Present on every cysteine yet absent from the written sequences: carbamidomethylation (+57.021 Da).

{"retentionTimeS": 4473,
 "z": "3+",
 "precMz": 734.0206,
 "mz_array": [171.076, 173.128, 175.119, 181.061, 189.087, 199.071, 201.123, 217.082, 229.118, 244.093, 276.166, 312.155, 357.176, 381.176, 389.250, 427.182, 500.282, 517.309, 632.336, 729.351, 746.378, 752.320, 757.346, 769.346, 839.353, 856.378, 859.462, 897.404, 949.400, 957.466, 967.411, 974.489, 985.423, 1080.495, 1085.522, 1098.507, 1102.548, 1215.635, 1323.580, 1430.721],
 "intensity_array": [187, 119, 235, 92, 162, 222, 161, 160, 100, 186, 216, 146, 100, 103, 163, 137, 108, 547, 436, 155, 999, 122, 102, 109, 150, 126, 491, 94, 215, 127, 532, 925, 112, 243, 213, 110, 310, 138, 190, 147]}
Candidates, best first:
  ESLDSTHSQLQDLNDQLTR: high
Mods: none | Monoisotopic mass: 2199.0404 Da | Bond coverage: 12 of 18 | Protein: Desmoplakin a (LOC127373778, A0A8C4HWH1) | Residues: 1104-1122 | Organism: Dicentrarchus labrax
Marked peaks: 175.119 -> y1 | 276.166 -> y2 | 389.250 -> y3 | 517.309 -> y4 | 632.336 -> y5 | 746.378 -> y6 | 859.462 -> y7 | 974.489 -> y8 | 1102.548 -> y9 | 1215.635 -> y10 | 1430.721 -> y12 | 217.082 -> b2 | 985.423 -> b9 | 1098.507 -> b10 | 500.282 -> y4-NH3 | 729.351 -> y6-NH3 | 957.466 -> y8-NH3 | 1085.522 -> y9-NH3 | 199.071 -> b2-H2O | 312.155 -> b3-H2O | 427.182 -> b4-H2O | 752.320 -> b7-H2O | 839.353 -> b8-H2O | 967.411 -> b9-H2O | 1080.495 -> b10-H2O | 1323.580 -> b12-H2O | 897.404 -> b16-H2O^2+ | 189.087 -> a2 | 173.128 -> internal SL-CO | 201.123 -> internal SL | 229.118 -> internal LD | 244.093 -> internal QD | 357.176 -> internal LQD

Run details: The sample derives from Dicentrarchus labrax. The sample: material: liver; time: 85 days of feeding. The digestion used trypsin. Analysis was carried out on Q Exactive.